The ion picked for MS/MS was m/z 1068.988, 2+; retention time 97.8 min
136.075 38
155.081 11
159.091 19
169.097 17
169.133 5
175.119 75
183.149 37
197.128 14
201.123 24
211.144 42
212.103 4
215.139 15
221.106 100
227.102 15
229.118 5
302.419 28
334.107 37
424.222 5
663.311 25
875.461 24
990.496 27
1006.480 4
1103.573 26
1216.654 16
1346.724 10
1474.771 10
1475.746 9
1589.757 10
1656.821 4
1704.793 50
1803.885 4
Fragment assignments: y1 175.119, y5 663.311, y7 875.461, y8 990.496, y9 1103.573, y10 1216.654, y13 1589.757, y14 1704.793, y15 1803.885, b3 334.107, internal-LD-CO 201.123, internal-LD 229.118
Likeliest peptide: ADM[Oxidation]VDDEELLDLVEMEVR
ID confidence: almost certain
PTMs: oxidation on M3
Explained intensity: 45%
Cleavages seen: 9 of 17
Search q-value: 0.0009
Residues whose order the peaks leave open: A1-M3, D6-E8, L12-V13, E14-V17

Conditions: Proteins were subjected to digestion with trypsin. Instrument | Q Exactive.